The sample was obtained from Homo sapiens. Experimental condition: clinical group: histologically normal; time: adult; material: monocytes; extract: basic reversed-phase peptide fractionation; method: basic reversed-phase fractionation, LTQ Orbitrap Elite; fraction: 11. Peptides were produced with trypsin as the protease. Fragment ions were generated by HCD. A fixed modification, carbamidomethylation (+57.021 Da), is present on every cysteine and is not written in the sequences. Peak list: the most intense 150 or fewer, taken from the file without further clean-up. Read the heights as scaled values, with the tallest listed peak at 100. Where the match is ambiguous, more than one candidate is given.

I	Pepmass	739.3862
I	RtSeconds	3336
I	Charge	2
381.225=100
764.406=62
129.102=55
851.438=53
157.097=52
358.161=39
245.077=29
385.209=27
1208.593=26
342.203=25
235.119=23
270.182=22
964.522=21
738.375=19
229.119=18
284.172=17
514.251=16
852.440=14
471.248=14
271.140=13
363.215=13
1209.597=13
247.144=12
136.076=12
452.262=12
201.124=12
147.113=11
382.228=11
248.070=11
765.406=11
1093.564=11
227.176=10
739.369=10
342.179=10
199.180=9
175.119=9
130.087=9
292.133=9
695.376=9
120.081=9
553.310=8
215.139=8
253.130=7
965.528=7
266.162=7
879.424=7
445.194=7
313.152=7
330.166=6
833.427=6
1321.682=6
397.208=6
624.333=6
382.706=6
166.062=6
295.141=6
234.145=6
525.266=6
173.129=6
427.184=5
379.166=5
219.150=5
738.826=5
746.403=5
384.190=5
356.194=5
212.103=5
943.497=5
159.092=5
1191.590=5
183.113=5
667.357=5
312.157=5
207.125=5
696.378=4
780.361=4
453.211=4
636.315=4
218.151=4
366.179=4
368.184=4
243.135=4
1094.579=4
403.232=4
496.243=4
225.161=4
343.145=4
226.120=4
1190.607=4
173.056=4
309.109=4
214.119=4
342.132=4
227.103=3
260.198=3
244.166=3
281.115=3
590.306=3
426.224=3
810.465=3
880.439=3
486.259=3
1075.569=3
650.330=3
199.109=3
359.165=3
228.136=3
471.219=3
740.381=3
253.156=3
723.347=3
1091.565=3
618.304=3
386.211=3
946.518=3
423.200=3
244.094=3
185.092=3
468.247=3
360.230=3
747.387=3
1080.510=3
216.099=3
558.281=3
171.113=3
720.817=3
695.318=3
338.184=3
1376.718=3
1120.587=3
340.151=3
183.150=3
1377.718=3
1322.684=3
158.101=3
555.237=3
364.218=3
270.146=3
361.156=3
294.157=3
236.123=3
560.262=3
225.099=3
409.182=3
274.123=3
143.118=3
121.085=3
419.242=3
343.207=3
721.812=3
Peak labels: 147.113 y1, 284.172 y2, 381.225 y3, 452.262 y4, 553.310 y5, 667.357 y6, 764.406 y7, 382.706 y7^2+, 851.438 y8, 426.224 y8^2+, 964.522 y9, 1093.564 y10, 1208.593 y11, 1321.682 y12, 157.097 b1, 270.182 b2, 385.209 b3, 514.251 b4, 130.087 y1-NH3, 266.162 y2-H2O, 363.215 y3-H2O, 650.330 y6-NH3, 746.403 y7-H2O, 833.427 y8-H2O, 946.518 y9-H2O, 496.243 b4-H2O, 129.102 a1, 486.259 a4, 173.129 LS-CO internal, 183.113 LS-H2O internal, 185.092 SP internal, 201.124 LS internal, 207.125 PH-CO internal, 212.103 PN internal, 215.139 EL-CO internal, 216.099 NT internal, 229.119 LD internal, 235.119 PH internal, 243.135 EL internal, 245.077 DE internal, 270.146 TAP internal, 295.141 PNT-H2O internal, 312.157 ELS-H2O internal, 313.152 PNT internal, 330.166 ELS internal, 340.151 LDE-H2O internal, 358.161 LDE internal, 384.190 PNTA internal, 445.194 DELS internal, 471.248 LDEL internal, 618.304 PNTAPH internal, 158.101 b1 13C, 236.123 PH internal 13C, 359.165 LDE internal 13C, 364.218 y3-H2O 13C, 382.228 y3 13C, 386.211 b3 13C, 765.406 y7 13C, 852.440 y8 13C, 965.528 y9 13C, 1209.597 y11 13C, 1322.684 y12 13C
Proposed sequence: [Carbamyl]-LLDELSPNTAPHK
Estimated confidence: 0.99
PTMs: carbamylation on the N-terminus | Error: +0.4 ppm | Cleavages seen: 12 of 12 | Organism: Homo sapiens | Observed mass: 1476.758 Da | Stretches of unproven order: none